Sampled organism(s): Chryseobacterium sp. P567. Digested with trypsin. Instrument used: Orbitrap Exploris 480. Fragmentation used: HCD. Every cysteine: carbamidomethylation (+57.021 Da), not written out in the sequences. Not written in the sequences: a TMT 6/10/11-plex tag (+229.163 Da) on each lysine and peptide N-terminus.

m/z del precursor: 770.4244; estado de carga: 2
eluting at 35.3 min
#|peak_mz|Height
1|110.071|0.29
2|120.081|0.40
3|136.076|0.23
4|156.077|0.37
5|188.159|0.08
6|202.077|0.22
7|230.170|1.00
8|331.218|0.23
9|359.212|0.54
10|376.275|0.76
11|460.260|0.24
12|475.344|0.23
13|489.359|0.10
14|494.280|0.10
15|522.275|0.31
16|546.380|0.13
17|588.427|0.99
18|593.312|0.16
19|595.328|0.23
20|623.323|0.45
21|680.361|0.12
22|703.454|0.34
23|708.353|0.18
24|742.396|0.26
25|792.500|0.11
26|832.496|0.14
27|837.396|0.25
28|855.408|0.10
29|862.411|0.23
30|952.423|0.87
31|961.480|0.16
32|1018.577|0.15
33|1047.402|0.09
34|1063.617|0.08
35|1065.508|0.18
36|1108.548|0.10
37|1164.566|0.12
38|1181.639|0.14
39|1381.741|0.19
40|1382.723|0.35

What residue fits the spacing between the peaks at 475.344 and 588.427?
They sit 113.083 apart, and that matches leucine or isoleucine (L/I) (residue mass 113.084).

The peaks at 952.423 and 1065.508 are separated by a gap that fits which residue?
Gap 113.085: leucine or isoleucine (L/I), residue mass 113.084.

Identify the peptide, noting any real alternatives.
EYWEN(deam)LVK
Probability: 0.99
Other possibilities: none in contention

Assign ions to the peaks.
y1 (376.275) | y2 (475.344) | y3 (588.427) | y4 (703.454) | y5 (832.496) | y6 (1018.577) | y7 (1181.639) | b1 (359.212) | b2 (522.275) | b3 (708.353) | b4 (837.396) | b5 (952.423) | b6 (1065.508) | b7 (1164.566) | a1 (331.218) | a2 (494.280) | a3 (680.361) | imm. Y (136.076) | cleaved tag (230.170)

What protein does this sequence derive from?
3-oxoacyl-[acyl-carrier-protein] synthase 2 (fabF, A0A1Z3W4X1, Chryseobacterium indologenes), residues 23 to 30 (shared; other genes: 2).